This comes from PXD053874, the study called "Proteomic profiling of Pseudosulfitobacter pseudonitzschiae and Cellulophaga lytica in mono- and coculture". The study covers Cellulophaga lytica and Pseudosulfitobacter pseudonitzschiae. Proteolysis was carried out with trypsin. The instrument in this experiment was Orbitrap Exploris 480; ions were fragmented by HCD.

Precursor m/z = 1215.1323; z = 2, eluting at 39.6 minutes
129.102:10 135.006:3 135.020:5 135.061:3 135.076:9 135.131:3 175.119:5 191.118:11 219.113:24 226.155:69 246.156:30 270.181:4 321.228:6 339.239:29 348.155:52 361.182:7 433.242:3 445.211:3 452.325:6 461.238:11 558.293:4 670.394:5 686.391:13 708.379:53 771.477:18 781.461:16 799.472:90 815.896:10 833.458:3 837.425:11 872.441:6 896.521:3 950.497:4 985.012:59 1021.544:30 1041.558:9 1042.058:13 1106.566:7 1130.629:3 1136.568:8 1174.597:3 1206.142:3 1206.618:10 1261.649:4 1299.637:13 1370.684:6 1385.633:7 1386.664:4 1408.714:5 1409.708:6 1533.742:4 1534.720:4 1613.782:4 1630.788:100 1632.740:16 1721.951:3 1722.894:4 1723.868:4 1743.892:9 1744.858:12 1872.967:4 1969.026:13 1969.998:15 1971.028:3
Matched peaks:
m/z 175.119: y1 +R
m/z 246.156: y2 +A
m/z 361.182: y3 +D
m/z 708.379: y6 +PHI
m/z 837.425: y7 +E
m/z 950.497: y8 +L
m/z 1021.544: y9 +A
m/z 1136.568: y10 +D
m/z 1299.637: y11 +Y
m/z 1370.684: y12 +A
m/z 1533.742: y13 +Y
m/z 1630.788: y14 +P
m/z 815.896: y14^2
m/z 1743.892: y15 +L
m/z 872.441: y15^2
m/z 1969.026: y17 +PK
m/z 985.012: y17^2
m/z 1041.558: y18^2 +L
m/z 219.113: b2 +AF
m/z 348.155: b3 +E
m/z 461.238: b4 +L
m/z 558.293: b5 +P
m/z 686.391: b6 +K
m/z 799.472: b7 +L
m/z 896.521: b8 +P
m/z 1130.629: b10 +YA
m/z 1408.714: b12 +YD
m/z 1613.782: y14-NH3
m/z 781.461: b7-H2O
m/z 191.118: a2
m/z 433.242: a4
m/z 771.477: a7
m/z 1206.618: parent-NH3^2
m/z 226.155: int PK
m/z 339.239: int LPK
m/z 452.325: int LPKL
m/z 670.394: int PKLPYA
m/z 1042.058: y18^2 iso1
m/z 1409.708: b12 iso1
Putative peptide: AFELPKLPYAYDALEPHIDAR (0.99)
Modifications: none | Precursor mass error: +3.0 ppm | Intensity explained: 84% | Bond coverage: 17 of 20 | Protein match: Superoxide dismutase (Celly_1246, F0RGP5) | Position in protein: 25-45 | Taxon: Cellulophaga lytica | Precursor neutral mass: 2428.250 Da | Termini: one end was not made by the enzyme